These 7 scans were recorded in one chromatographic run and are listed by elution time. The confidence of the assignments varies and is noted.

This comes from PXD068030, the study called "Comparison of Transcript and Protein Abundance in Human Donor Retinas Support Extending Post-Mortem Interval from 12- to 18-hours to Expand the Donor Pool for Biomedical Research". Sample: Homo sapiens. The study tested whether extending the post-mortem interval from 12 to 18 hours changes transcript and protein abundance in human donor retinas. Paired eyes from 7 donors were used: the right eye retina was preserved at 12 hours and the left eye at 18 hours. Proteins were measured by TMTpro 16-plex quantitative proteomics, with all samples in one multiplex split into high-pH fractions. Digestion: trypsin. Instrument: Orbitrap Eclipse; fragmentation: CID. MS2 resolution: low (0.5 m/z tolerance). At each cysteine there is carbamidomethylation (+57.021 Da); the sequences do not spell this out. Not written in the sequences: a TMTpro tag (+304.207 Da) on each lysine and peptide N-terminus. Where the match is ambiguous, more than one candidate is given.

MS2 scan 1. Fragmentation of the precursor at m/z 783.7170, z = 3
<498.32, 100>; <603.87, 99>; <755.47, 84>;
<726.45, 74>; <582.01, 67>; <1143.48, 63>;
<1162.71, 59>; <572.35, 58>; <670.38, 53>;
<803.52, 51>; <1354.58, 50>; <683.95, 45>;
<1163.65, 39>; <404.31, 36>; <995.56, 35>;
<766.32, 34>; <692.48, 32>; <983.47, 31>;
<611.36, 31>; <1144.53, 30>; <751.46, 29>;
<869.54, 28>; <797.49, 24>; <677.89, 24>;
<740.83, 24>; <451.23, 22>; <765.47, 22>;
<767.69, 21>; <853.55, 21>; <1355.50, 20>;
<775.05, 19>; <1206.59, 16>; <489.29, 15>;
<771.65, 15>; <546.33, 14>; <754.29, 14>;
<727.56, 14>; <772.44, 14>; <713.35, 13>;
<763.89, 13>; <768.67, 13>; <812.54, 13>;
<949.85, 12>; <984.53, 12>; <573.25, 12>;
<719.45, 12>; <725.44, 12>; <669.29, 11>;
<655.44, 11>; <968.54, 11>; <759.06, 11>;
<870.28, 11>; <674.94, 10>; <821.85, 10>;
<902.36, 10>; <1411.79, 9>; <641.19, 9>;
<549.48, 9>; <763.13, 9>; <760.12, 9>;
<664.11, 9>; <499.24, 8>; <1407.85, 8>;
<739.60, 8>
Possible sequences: unknown
Neutral mass: 2348.129 Da

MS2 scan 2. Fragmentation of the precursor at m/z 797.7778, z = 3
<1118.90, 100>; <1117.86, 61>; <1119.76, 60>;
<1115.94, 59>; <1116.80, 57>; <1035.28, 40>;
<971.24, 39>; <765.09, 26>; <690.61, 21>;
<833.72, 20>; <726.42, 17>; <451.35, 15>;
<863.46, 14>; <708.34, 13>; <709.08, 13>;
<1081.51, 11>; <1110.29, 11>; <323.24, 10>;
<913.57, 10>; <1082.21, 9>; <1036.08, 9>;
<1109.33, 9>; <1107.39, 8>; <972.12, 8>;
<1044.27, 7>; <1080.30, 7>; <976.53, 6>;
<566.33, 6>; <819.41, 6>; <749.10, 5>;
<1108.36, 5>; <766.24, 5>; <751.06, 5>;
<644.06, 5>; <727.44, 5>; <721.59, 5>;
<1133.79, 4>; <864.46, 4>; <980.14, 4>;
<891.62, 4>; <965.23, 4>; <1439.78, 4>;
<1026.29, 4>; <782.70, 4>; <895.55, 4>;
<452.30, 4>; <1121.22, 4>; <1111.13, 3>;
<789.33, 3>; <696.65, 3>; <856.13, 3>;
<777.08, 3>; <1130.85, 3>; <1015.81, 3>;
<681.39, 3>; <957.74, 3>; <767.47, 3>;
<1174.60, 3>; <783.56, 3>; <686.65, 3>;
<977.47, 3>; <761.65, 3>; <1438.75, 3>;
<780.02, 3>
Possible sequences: unassigned
Neutral mass: 2390.312 Da

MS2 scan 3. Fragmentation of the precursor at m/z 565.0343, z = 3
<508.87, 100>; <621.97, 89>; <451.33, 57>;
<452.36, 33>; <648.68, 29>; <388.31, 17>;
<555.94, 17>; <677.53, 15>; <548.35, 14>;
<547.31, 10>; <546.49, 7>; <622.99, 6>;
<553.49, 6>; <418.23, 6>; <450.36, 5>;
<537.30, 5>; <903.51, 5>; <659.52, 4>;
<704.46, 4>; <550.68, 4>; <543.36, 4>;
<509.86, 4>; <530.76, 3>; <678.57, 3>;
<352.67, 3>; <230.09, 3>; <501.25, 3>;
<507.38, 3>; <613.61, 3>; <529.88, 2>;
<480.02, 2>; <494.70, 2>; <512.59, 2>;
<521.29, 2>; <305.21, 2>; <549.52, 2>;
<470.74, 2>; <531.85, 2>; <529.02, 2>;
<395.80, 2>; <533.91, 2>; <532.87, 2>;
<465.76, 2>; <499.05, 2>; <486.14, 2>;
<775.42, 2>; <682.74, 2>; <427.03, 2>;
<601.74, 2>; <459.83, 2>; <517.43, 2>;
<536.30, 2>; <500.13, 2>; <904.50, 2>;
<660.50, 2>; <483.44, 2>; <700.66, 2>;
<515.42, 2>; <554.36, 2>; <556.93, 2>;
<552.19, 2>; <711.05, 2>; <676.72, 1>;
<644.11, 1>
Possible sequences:
  SLAGAAQILLK 95%
From protein: Mediator of RNA polymerase II transcription subunit 17 (MED17, Q9NVC6); Residues: 152-162; Species: Homo sapiens; Neutral mass: 1692.081 Da
Ions assigned:
508.87  b8^2+
621.97  b10^2+
451.33  y1
388.31  b6^2+
677.53  y3
548.35  a3
547.31  y2-17
546.49  y2-18
903.51  b7
659.52  y3-18
704.46  b5
678.57  y3 iso1
904.50  b7 iso1
660.50  y3-18 iso1

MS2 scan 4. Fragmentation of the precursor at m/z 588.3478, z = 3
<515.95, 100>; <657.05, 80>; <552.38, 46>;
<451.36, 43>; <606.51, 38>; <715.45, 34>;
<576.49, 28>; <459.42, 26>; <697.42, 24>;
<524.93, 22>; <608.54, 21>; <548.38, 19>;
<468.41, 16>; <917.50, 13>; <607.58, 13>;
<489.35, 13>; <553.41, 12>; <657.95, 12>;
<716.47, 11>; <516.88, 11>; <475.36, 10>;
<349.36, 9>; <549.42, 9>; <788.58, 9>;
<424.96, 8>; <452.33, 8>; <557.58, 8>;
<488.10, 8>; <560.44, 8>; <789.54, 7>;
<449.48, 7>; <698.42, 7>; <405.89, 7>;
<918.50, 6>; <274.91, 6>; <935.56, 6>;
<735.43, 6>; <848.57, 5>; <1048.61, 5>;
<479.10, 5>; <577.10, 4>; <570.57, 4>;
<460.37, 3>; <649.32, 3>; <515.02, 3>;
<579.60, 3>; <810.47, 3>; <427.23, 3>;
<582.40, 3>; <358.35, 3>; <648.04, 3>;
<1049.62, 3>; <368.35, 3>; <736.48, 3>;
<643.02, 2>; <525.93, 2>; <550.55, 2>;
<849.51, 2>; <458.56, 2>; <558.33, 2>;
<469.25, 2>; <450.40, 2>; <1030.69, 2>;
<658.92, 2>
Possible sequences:
  VMEALSLYTK 95%
From protein: Signal transducing adapter molecule 1 (STAM, Q92783); Residues: 364-373; Species: Homo sapiens; Neutral mass: 1762.022 Da
Ions assigned:
515.95  b7-18^2+
657.05  b9^2+
552.38  y2
451.36  y1
606.51  b8^2+
715.45  y3
459.42  b6-18^2+
697.42  y3-18
524.93  b7^2+
468.41  b6^2+
917.50  b6-18
553.41  y2 iso1
716.47  y3 iso1
424.96  b5^2+
452.33  y1 iso1
918.50  b6-18 iso1
935.56  b6
735.43  b4
848.57  b5
1048.61  b7
515.02  y6^2+
810.47  y4-18
1049.62  b7 iso1
736.48  b4 iso1
849.51  b5 iso1
458.56  y5^2+

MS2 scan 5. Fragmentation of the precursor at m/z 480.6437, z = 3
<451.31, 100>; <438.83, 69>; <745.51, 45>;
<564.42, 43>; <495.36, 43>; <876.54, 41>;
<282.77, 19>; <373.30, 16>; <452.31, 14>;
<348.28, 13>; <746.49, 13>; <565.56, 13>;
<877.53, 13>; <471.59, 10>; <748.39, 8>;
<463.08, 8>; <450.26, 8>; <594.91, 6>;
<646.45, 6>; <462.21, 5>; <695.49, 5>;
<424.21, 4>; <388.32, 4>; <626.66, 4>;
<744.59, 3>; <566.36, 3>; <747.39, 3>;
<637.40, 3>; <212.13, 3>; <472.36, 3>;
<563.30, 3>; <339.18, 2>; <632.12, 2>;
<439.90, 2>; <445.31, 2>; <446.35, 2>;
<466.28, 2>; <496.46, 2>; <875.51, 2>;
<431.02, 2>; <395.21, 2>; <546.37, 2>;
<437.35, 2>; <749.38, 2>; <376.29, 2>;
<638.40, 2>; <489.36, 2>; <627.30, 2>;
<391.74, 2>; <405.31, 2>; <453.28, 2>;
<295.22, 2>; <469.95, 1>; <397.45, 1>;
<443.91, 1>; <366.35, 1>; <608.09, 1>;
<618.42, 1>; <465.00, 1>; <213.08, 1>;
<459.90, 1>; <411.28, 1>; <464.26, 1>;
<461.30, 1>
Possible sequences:
  ILDVMLK 30%
  IVVEMIK 25%
  DLIVMLK 10%
Neutral mass: 1438.909 Da
Ions assigned for the first candidate:
451.31  y1
438.83  b5^2+
745.51  b4
564.42  y2
495.36  b6^2+
876.54  b5
282.77  y2^2+
373.30  b4^2+
452.31  y1 iso1
348.28  y3^2+
746.49  b4 iso1
565.56  y2 iso1
877.53  b5 iso1
646.45  b3
695.49  y3
546.37  y2-18

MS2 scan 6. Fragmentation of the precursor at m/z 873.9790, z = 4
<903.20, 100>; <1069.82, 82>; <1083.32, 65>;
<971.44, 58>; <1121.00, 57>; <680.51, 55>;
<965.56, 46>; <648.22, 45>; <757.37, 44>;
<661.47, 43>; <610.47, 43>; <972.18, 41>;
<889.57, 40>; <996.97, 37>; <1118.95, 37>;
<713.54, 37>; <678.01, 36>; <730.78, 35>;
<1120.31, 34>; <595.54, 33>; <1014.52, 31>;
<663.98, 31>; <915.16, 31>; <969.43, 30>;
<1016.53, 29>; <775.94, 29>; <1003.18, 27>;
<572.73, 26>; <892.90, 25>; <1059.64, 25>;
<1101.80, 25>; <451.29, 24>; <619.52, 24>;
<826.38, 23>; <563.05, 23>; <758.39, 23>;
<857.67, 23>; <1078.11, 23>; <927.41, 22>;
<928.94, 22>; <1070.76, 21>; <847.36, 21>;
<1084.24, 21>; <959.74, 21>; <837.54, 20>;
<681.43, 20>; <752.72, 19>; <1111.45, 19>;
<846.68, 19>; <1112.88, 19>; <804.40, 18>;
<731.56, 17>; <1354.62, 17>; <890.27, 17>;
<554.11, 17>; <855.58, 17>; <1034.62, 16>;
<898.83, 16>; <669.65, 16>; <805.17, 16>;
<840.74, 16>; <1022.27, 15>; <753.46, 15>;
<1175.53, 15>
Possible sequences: no reliable match
Neutral mass: 3491.887 Da

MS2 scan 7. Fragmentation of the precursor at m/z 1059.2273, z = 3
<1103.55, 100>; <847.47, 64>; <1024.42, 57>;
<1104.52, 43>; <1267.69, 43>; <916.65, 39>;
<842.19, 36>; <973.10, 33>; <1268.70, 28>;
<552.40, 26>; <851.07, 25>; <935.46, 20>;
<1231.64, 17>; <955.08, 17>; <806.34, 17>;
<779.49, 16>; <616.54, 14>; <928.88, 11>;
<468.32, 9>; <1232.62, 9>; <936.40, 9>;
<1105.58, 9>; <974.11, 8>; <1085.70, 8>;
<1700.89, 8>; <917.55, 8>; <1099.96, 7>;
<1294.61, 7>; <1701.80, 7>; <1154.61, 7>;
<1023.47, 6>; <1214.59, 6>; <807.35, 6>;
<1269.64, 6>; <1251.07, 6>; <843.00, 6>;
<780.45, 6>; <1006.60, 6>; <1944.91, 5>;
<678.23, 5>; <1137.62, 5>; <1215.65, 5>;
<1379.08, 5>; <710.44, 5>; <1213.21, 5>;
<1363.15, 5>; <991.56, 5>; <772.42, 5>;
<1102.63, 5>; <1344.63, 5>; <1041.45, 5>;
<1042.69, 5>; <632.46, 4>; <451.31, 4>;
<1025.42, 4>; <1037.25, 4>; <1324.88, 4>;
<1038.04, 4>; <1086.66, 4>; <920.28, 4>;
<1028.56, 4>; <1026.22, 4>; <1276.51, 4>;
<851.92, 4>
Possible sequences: no peptide assigned
Neutral mass: 3174.660 Da